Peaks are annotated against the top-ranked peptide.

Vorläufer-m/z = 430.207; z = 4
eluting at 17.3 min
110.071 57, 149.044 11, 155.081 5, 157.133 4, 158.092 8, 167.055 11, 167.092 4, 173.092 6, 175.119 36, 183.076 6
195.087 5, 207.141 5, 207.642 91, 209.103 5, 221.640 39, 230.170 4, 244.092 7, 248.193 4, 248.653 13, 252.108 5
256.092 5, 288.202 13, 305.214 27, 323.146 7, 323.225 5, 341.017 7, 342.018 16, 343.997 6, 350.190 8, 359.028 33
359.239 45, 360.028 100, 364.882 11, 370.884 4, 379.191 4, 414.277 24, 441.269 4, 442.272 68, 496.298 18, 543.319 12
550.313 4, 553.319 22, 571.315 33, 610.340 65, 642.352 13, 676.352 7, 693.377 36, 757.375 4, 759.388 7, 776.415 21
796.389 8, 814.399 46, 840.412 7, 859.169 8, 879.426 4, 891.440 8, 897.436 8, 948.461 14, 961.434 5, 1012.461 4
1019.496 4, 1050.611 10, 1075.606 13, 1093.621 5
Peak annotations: 175.119: y(1) | 288.202: y(2) | 359.239: y(3) | 496.298: y(4) | 248.653: y(4) 2+ | 553.319: y(5) | 610.340: y(6) | 757.375: y(7) | 379.191: y(7) 2+ | 442.272: b(1) | 221.640: b(1) 2+ | 571.315: b(2) | 642.352: b(3) | 350.190: b(4) 2+ | 814.399: b(5) | 961.434: b(6) | 158.092: y(1)-NH3 | 693.377: y(7)-CH4SO | 840.412: y(8)-CH4SO | 1012.461: y(10)-CH4SO | 796.389: b(5)-H2O | 897.436: b(6)-CH4SO | 414.277: a(1) | 543.319: a(2) | 167.092: internal GH-CO | 195.087: internal GH | 209.103: internal HA | 244.092: internal AGD | 252.108: internal GGH | 323.146: internal GGHA | 110.071: H immonium | 305.214: whole tag
Match: [TMTpro]-HEAGDM[Oxidation]M[Oxidation]GGHAIR 99%
Modified residues: a TMTpro tag on the N-terminus, oxidation on M6 and oxidation on M7
Molecular formula: C63[13C]7H113N21[15N]2O23S2
Theoretical neutral mass: 1716.7997 Da
Cleavages seen: 12 of 12
Protein match: Cathepsin B (Ctsb, P10605)
Location: 269-281
Observed mass: 1716.799 Da

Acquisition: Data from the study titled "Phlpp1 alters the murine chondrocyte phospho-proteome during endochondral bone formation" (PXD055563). The sample originates from Mus musculus. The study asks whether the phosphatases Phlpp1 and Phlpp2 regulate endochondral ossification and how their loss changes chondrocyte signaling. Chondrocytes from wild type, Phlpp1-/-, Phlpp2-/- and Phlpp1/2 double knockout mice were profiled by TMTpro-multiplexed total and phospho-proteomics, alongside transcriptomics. The sample: material: chondrocytes; extract: total protein (unenriched); fraction: 10. The protease here was trypsin. Measured on Orbitrap Fusion Lumos.